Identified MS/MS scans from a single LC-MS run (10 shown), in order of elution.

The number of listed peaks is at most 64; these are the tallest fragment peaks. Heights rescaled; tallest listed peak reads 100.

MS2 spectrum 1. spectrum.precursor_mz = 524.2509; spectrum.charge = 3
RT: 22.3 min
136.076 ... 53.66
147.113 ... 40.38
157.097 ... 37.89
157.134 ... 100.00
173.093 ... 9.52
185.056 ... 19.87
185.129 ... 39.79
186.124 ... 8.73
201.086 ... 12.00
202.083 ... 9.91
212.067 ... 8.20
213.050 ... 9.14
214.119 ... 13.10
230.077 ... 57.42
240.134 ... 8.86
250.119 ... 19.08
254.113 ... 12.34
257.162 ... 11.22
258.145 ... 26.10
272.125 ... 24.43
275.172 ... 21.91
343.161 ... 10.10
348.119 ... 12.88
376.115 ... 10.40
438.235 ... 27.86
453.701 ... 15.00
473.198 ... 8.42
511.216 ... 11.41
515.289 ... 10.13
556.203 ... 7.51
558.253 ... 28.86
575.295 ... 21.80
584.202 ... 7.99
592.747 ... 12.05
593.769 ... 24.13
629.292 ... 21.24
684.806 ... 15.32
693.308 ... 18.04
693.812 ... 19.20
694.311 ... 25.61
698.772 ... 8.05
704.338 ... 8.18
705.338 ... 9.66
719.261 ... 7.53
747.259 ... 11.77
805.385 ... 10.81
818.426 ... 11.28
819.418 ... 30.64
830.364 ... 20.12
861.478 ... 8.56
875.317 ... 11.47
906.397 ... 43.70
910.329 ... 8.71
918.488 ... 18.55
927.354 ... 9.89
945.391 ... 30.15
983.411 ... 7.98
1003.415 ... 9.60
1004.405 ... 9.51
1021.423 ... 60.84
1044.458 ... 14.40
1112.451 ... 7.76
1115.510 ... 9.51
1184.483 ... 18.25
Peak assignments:
y1+: 147.113
y2+: 275.172
y6+: 693.308
y7+: 830.364
y8+: 945.391
y8++: 473.198
y9+: 1044.458
y10+: 1115.510
y10++: 558.253
y11++: 593.769
y12++: 629.292
y13++: 693.812
b2+: 185.129
y2-H2O+: 257.162
y2-NH3+: 258.145
y13-H2O++: 684.806
b5-H2O+: 438.235
a2+: 157.134
int. AAA: 214.119
int. EAA-H2O: 254.113
int. EAA: 272.125
int. EAAA: 343.161
y13++ iso1: 694.311
Rank 1: ALEAAAVDHSSDEQK - 99%
Modified residues: none
Precursor error: +2.4 ppm
Explained intensity: 45%
Bond coverage: 10 of 14

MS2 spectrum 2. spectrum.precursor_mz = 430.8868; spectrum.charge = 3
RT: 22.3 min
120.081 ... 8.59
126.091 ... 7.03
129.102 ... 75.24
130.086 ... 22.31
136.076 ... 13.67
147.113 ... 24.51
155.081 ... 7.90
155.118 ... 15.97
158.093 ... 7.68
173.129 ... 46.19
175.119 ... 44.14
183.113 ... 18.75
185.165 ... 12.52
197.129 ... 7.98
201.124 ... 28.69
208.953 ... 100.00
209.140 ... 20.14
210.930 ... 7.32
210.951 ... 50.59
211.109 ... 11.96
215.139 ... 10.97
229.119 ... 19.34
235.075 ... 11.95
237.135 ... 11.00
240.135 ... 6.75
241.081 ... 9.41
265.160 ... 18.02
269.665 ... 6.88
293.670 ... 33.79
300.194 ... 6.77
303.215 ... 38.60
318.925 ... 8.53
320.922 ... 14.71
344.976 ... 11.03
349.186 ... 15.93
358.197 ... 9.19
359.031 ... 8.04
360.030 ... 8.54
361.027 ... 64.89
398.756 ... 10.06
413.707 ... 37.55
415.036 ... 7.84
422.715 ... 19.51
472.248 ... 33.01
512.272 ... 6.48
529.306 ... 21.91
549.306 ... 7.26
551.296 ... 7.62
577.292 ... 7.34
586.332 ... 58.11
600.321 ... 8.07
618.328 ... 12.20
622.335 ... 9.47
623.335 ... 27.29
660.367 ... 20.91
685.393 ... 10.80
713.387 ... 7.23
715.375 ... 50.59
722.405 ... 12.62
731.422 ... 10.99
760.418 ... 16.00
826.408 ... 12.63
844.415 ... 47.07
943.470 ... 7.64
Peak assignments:
y1+: 175.119
y2+: 303.215
y4+: 529.306
y4++: 265.160
y5+: 586.332
y5++: 293.670
y6+: 715.375
y6++: 358.197
y7+: 844.415
y7++: 422.715
y8++: 472.248
b2+: 235.075
y1-NH3+: 158.093
y6-H2O++: 349.186
y7-H2O+: 826.408
y7-H2O++: 413.707
b5-CH4SO+: 512.272
int. SLV: 300.194
Rank 1: M(ox)SLVEEGPEKR - 90%
Modified residues: oxidation on M1
Precursor error: +7.8 ppm
Explained intensity: 36%
Bond coverage: 8 of 10

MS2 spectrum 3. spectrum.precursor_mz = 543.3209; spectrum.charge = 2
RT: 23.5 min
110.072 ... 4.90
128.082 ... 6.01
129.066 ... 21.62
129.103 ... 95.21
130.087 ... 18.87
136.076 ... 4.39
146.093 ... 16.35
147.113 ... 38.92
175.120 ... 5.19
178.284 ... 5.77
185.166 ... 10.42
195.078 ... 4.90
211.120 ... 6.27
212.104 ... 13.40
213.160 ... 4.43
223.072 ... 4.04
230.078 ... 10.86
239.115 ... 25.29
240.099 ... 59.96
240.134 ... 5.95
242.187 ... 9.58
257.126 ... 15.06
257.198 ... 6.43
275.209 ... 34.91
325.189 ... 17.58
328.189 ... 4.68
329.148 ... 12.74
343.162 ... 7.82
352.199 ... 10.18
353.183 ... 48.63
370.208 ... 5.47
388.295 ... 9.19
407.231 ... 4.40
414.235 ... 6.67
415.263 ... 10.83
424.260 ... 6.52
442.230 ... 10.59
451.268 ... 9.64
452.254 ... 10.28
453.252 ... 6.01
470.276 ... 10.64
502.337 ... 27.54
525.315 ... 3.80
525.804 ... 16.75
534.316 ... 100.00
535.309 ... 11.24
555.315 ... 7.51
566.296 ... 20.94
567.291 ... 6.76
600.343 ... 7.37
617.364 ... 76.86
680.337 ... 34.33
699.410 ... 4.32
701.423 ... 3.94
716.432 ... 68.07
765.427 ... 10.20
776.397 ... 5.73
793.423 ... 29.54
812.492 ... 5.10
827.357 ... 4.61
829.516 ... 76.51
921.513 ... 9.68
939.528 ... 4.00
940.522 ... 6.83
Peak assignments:
y1+: 147.113
y2+: 275.209
y3+: 388.295
y4+: 502.337
y5+: 617.364
y6+: 716.432
y7+: 829.516
y7++: 415.263
b2+: 257.126
b3+: 370.208
b8+: 939.528
y1-H2O+: 129.103
y1-NH3+: 130.087
y2-H2O+: 257.198
y5-NH3+: 600.343
y6-NH3+: 699.410
y7-NH3+: 812.492
b2-H2O+: 239.115
b2-NH3+: 240.099
b3-H2O+: 352.199
b3-NH3+: 353.183
b4-H2O+: 451.268
b4-NH3+: 452.254
b5-H2O+: 566.296
b6-H2O+: 680.337
b7-H2O+: 793.423
b8-H2O+: 921.513
p-H2O++: 534.316
int. LV-CO: 185.166
int. LV: 213.160
int. DN: 230.078
int. LK: 242.187
int. LVD: 328.189
int. VDN: 329.148
int. DNL: 343.162
int. LVDN: 442.230
Rank 1: QQLVDNLKK - 99%
Modified residues: none
Precursor error: +2.9 ppm
Explained intensity: 80%
Bond coverage: 7 of 8

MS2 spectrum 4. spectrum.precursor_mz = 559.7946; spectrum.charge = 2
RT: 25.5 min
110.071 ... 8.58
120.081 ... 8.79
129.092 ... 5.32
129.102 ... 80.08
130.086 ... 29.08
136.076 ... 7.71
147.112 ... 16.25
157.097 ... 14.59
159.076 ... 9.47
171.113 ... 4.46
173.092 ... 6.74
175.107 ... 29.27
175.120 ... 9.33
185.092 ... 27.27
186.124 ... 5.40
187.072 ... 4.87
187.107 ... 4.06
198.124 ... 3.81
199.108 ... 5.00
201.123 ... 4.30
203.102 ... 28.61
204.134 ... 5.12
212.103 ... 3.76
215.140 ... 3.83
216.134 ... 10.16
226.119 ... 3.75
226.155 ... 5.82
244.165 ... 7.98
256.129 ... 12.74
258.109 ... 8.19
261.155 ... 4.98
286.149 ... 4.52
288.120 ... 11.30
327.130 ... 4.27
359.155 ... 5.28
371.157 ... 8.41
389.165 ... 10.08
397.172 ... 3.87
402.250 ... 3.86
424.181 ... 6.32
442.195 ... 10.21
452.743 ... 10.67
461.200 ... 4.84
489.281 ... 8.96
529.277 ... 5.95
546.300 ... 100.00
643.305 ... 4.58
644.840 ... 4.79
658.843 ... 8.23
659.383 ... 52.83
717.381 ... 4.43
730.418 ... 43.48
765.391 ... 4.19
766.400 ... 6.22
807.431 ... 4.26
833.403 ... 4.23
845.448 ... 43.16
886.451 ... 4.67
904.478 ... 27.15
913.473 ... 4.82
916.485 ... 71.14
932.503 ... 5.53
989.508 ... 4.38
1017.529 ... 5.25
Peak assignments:
y1+: 175.120
y3+: 402.250
y4+: 489.281
y5+: 546.300
y6+: 659.383
y7+: 730.418
y8+: 845.448
y9+: 916.485
y10+: 1017.529
b2+: 203.102
b4+: 389.165
y2-NH3+: 286.149
y5-NH3+: 529.277
b2-H2O+: 185.092
b3-H2O+: 256.129
b4-H2O+: 371.157
b5-H2O+: 442.195
a2+: 175.107
int. AD-CO: 159.076
int. LG: 171.113
int. TA: 173.092
int. AD: 187.072
int. SV: 187.107
int. ADA: 258.109
int. TAD: 288.120
int. TADA: 359.155
Rank 1: TTADALGSVQR - 99%
Modified residues: none
Precursor error: +1.7 ppm
Explained intensity: 60%
Bond coverage: 9 of 10

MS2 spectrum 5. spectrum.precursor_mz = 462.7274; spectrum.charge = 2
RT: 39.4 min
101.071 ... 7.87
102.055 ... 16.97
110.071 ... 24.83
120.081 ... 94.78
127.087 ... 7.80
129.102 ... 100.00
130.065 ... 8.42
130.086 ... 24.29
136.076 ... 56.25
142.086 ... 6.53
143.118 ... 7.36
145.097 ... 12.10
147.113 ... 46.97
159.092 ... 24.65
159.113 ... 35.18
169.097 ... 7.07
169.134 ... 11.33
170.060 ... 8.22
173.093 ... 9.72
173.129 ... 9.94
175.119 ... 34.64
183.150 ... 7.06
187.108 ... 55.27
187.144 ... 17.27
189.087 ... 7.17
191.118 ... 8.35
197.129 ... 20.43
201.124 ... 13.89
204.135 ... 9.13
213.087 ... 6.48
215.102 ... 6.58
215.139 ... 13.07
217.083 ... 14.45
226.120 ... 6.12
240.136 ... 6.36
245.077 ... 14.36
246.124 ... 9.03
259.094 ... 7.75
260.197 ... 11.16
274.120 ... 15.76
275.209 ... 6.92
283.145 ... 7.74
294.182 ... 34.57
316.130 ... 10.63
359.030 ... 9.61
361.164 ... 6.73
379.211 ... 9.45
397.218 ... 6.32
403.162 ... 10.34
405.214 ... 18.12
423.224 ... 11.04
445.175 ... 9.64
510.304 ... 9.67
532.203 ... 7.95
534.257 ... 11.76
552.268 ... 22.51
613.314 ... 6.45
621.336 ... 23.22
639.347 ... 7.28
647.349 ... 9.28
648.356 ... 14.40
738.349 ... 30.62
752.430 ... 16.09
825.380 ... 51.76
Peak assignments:
y1+: 147.113
y2+: 294.182
y3+: 423.224
y4+: 552.268
y5+: 738.349
y6+: 825.380
b2+: 187.108
y1-H2O+: 129.102
y1-NH3+: 130.086
y3-H2O+: 405.214
y4-H2O+: 534.257
y5-NH3++: 361.164
b2-H2O+: 169.097
a2+: 159.113
int. SW-CO: 246.124
int. EE: 259.094
int. SW: 274.120
int. WE: 316.130
int. SWE: 403.162
int. WEE: 445.175
int. SWEE: 532.203
immonium E: 102.055
immonium F: 120.081
immonium W: 159.092
Rank 1: VSWEEFK - 99%
Modified residues: none
Precursor error: +1.5 ppm
Explained intensity: 57%
Bond coverage: 6 of 6

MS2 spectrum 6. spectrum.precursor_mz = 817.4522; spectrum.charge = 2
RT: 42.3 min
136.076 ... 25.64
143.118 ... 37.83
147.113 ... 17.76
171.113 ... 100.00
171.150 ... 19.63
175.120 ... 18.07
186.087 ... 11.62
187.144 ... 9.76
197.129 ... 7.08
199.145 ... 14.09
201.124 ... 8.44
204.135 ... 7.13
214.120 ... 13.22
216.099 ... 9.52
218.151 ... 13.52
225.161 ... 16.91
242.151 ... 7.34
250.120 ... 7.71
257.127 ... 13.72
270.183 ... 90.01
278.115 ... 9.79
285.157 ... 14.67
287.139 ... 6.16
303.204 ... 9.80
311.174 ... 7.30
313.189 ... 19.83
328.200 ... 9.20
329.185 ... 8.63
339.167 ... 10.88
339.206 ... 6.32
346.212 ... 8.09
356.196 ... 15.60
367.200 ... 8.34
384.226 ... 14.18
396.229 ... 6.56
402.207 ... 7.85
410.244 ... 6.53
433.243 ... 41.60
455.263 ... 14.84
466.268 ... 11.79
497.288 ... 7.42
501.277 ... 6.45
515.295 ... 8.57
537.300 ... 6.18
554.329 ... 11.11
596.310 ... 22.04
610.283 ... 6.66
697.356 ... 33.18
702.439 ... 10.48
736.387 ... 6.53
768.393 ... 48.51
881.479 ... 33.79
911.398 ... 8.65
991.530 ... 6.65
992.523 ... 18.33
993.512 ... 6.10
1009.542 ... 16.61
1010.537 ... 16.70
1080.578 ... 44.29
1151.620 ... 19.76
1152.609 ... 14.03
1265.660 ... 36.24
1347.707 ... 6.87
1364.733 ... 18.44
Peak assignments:
y1+: 147.113
y2+: 218.151
y3+: 346.212
y4+: 433.243
y5+: 596.310
y6+: 697.356
y7+: 768.393
y8+: 881.479
y9+: 1009.542
y10+: 1080.578
y11+: 1151.620
y12+: 1265.660
y13+: 1364.733
b2+: 171.113
b3+: 270.183
b6+: 554.329
y2-NH3+: 201.124
y3-H2O+: 328.200
y3-NH3+: 329.185
y9-H2O+: 991.530
y9-NH3+: 992.523
y13-NH3+: 1347.707
b5-NH3+: 466.268
b6-NH3+: 537.300
a2+: 143.118
int. VV-CO: 171.150
int. NA: 186.087
int. VV: 199.145
int. VN: 214.120
int. SQ: 216.099
int. QL: 242.151
int. NAA: 257.127
int. VNA: 285.157
int. SQA: 287.139
int. VVN: 313.189
int. VNAA: 356.196
int. VVNA: 384.226
immonium Y: 136.076
y9+ iso1: 1010.537
Rank 1: AVVVNAAQLATYSQAK - 99%
Modified residues: none
Precursor error: +3.9 ppm
Explained intensity: 79%
Bond coverage: 14 of 15

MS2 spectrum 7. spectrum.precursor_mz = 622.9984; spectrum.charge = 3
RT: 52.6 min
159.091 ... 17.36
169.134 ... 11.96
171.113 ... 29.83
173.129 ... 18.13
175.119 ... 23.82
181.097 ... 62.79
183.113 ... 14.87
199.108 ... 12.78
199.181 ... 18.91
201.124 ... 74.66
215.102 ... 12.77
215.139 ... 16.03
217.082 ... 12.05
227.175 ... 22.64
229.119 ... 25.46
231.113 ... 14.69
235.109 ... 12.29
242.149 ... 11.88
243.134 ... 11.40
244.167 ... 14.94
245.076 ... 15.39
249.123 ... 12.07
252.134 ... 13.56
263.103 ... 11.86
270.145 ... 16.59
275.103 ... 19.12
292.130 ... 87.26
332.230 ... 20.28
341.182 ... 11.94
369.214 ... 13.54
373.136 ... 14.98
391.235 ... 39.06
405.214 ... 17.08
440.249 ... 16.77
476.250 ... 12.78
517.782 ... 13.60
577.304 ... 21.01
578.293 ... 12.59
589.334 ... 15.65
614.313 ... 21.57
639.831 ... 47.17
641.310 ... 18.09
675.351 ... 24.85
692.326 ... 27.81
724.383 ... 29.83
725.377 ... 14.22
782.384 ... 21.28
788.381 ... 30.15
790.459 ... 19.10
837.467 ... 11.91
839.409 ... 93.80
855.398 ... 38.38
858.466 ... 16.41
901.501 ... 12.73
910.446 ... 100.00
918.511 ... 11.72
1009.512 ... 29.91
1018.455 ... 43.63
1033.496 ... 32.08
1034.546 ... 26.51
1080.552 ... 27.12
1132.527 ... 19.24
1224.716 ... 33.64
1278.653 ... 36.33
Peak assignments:
y3+: 332.230
y5+: 578.293
y7+: 782.384
y8+: 839.409
y9+: 910.446
y10+: 1009.512
y11+: 1080.552
y13+: 1278.653
y13++: 639.831
y14++: 675.351
b2+: 292.130
b3+: 405.214
b5+: 589.334
b8+: 858.466
b2-NH3+: 275.103
int. AVA: 242.149
int. APT-H2O: 252.134
int. APT: 270.145
int. APTA: 341.182
int. PTAV: 369.214
int. PTAVA: 440.249
Rank 1: YQILAPTAVAGGFMDGKK - 99%
Modified residues: none
Precursor error: +1.3 ppm
Explained intensity: 41%
Bond coverage: 11 of 17

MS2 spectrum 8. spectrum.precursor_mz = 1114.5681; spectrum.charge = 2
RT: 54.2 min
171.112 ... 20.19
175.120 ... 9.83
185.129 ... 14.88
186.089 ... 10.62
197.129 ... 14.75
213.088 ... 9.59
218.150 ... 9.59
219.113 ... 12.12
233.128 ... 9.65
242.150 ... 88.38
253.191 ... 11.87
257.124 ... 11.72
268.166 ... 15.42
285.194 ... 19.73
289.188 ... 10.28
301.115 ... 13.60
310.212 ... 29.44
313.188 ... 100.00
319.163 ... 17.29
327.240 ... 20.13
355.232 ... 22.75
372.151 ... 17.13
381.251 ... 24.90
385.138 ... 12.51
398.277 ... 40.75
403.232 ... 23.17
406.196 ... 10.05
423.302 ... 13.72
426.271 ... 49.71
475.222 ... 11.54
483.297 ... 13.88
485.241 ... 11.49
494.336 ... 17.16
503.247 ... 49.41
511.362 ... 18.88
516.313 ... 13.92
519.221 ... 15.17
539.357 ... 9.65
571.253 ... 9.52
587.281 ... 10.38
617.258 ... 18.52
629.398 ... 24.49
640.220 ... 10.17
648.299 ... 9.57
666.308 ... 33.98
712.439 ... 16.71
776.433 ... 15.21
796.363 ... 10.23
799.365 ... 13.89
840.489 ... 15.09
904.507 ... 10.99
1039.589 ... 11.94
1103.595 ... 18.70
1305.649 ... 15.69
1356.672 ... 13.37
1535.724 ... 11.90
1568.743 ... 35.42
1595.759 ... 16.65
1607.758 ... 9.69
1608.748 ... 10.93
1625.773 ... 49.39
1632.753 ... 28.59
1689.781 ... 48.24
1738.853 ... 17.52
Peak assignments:
y2+: 218.150
y3+: 289.188
y4+: 403.232
y5+: 516.313
y6+: 629.398
y7+: 776.433
y10+: 1103.595
y12+: 1305.649
y15+: 1632.753
y16+: 1689.781
b2+: 171.112
b3+: 242.150
b4+: 355.232
b5+: 426.271
b6+: 539.357
y7-CH4SO+: 712.439
y8-CH4SO+: 840.489
y10-CH4SO+: 1039.589
y13-CH4SO+: 1356.672
y16-CH4SO+: 1625.773
y17-CH4SO+: 1738.853
a4+: 327.240
a5+: 398.277
a6+: 511.362
int. NAA: 257.124
int. LGP: 268.166
int. GALA: 313.188
int. GPDD: 385.138
Rank 1: LGALALGPDDSDAQQM(ox)LLNAAK - 99%
Modified residues: oxidation on M16
Precursor error: +2.8 ppm
Explained intensity: 57%
Bond coverage: 14 of 21

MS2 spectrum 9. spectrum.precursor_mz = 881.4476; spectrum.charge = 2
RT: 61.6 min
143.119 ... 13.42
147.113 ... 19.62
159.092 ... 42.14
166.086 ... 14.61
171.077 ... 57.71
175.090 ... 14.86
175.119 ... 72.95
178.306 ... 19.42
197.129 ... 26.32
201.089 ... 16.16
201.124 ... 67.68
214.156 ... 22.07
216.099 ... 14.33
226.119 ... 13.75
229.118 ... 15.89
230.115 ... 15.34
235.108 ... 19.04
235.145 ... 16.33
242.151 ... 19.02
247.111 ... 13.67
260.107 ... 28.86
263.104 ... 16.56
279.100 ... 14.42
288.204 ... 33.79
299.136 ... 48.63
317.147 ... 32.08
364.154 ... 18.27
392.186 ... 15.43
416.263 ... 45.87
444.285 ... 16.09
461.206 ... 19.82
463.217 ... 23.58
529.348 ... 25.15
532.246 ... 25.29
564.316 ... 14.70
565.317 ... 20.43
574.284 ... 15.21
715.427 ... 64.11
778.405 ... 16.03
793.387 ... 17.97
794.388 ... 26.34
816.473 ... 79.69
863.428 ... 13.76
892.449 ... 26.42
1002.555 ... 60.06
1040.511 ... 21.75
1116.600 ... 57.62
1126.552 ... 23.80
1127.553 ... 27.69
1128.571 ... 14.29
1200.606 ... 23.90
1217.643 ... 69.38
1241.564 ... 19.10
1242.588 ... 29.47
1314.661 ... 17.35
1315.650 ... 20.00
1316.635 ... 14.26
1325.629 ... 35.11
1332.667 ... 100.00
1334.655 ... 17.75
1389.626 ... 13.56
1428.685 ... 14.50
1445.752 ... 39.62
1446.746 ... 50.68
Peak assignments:
y1+: 175.119
y2+: 288.204
y3+: 416.263
y4+: 529.348
y5+: 715.427
y6+: 816.473
y7+: 1002.555
y8+: 1116.600
y9+: 1217.643
y10+: 1332.667
y11+: 1445.752
b3+: 317.147
y9-NH3+: 1200.606
y10-H2O+: 1314.661
y10-NH3+: 1315.650
y12-H2O++: 778.405
b2-H2O+: 171.077
b3-H2O+: 299.136
int. LD-CO: 201.124
int. QL-CO: 214.156
int. TN: 216.099
int. LD: 229.118
int. TQ: 230.115
int. QL: 242.151
immonium W: 159.092
y11+ iso1: 1446.746
Rank 1: STQLDTNWTWLQLR - 99%
Modified residues: none
Precursor error: -2.2 ppm
Explained intensity: 60%
Bond coverage: 11 of 13

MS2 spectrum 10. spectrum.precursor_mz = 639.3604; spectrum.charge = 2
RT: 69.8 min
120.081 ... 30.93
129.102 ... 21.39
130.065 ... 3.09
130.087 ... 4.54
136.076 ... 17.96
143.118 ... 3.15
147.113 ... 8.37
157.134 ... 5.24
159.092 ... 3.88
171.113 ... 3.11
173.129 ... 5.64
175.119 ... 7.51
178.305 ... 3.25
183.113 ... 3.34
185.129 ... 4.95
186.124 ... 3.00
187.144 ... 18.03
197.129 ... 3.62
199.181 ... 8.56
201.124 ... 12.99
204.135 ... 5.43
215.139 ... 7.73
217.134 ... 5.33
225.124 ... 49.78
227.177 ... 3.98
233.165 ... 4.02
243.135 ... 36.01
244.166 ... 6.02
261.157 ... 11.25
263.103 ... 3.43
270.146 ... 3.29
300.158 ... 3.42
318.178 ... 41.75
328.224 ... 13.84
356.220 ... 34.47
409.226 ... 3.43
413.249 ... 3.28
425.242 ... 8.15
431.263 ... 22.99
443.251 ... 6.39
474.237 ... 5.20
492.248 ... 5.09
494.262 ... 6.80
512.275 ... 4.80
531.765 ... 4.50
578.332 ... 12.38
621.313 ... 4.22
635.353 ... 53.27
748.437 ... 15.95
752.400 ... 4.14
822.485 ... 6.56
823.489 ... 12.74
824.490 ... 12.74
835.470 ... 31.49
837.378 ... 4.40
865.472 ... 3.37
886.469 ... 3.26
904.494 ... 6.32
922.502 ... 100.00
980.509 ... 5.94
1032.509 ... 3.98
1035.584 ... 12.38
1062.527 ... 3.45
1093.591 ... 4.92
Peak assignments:
y1+: 147.113
y2+: 204.135
y3+: 261.157
y4+: 318.178
y5+: 431.263
y6+: 578.332
y7+: 635.353
y8+: 748.437
y9+: 835.470
y10+: 922.502
y11+: 1035.584
b2+: 243.135
b3+: 356.220
b4+: 443.251
y1-H2O+: 129.102
y1-NH3+: 130.087
y2-H2O+: 186.124
y10-H2O+: 904.494
b2-H2O+: 225.124
b4-H2O+: 425.242
b5-H2O+: 512.275
a2+: 215.139
a3+: 328.224
int. LG-CO: 143.118
int. LG: 171.113
int. IS-CO: 173.129
int. IS-H2O: 183.113
int. LI-CO: 199.181
int. IS: 201.124
int. LI: 227.177
immonium F: 120.081
Rank 1: (ac)-SLISSLGFIGGGK - 99%
Modified residues: acetylation on the N-terminus
Precursor error: +2.8 ppm
Explained intensity: 75%
Bond coverage: 11 of 12

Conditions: Coral skeleton with tissue was lysed in 5% SDS by brushing and tip sonication, then reduced (DTT), alkylated (CAA) and trypsin-digested on micro S-traps; label-free bottom-up LC-MS/MS on an Orbitrap Fusion Lumos. Sample details: organism: Pseudodiploria clivosa; material: coral nubbin (tissue with skeleton). Protease: trypsin. Acquired on Orbitrap Fusion Lumos.